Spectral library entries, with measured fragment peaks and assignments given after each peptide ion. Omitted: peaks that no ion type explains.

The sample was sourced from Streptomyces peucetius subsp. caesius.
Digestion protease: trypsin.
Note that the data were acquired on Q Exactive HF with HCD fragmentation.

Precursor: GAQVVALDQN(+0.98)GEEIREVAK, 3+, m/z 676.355
143.118	173	internal VA-28
147.113	281	y1
157.133	184	internal AL-28
159.077	99	internal GE-28
171.113	305	internal VA
185.128	102	internal AL
187.071	232	internal GE
199.144	189	internal VV
200.140	208	y2-18
216.099	107	internal DQ-28
218.149	231	y2
228.135	123	internal QV
244.092	193	internal DQ
257.125	999	b3
270.181	164	internal VVA
300.155	131	internal ALD
328.197	154	a4
356.195	392	b4
573.298	151	y10^2
602.356	139	y5
628.814	134	y11-17^2
637.324	128	y11^2
694.833	224	y12^2
742.370	380	y13-18^2
751.383	128	y13^2
751.879	135	y13^2 13C
786.893	169	y14^2
836.426	299	y15^2
1030.559	446	y9
1127.568	132	y10-18
1128.542	113	y10-17
1145.571	477	y10
1256.596	95	y11-17
1371.642	84	y12-17
1388.645	163	y12
P(correct): 95%

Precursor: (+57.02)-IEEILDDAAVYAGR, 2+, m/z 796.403
136.076	18	imm. Y
143.118	999	a1
158.092	19	y1-17
175.119	67	y1
215.116	18	y2-17
232.141	60	y2
258.109	14	internal DAA
259.092	36	internal EE
272.160	365	a2
300.155	417	b2
303.177	69	y3
372.177	22	internal EEI
401.202	17	a3
429.198	636	b3
466.240	114	y4
514.289	29	a4
542.282	129	b4
565.313	65	y5
636.346	69	y6
707.385	259	y7
770.397	15	b6
822.410	178	y8
885.412	16	b7
937.438	337	y9
956.450	27	b8
1032.510	16	y10-18
1050.523	450	y10
1163.609	231	y11
1274.634	58	y12-18
1292.648	318	y12
1403.671	19	y13-18
1421.688	109	y13
P(correct): 85%

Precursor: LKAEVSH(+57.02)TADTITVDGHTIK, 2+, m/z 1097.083
242.186	109	b2
278.125	140	internal H(+57.02)T-18
282.120	147	internal SH(+57.02)
296.135	224	internal H(+57.02)T
361.246	301	y3
428.252	98	internal KAEV
498.305	139	y4
513.341	126	a5
537.315	188	y5-18
541.334	171	b5
555.326	999	y5
628.368	120	b6
670.354	320	y6
769.420	93	y7
804.430	91	b7-18
822.448	423	b7
826.909	96	y15^2
870.472	251	y8
905.485	101	b8-18
923.499	320	b8
940.975	101	y17^2
958.482	405	b18-18^2
967.485	393	b18^2
967.974	250	y18-17^2
976.493	270	y18^2
983.544	98	y9
994.526	176	b9
1015.018	227	b19-18^2
1024.028	233	b19^2
1066.581	93	y10-18
1084.604	352	y10
1088.073	735	precursor-18^2
1109.565	369	b10
1199.632	118	y11
1270.663	337	y12
1305.697	119	b12-18
1323.683	232	b12
1353.695	144	y13-18
1371.710	470	y13
1424.740	102	b13
1505.800	112	b14-18
1523.798	115	b14
1565.796	244	y14
1620.812	104	b15-18
1634.802	119	y15-18
1638.830	505	b15
1652.826	439	y15
1695.859	155	b16
P(correct): 90%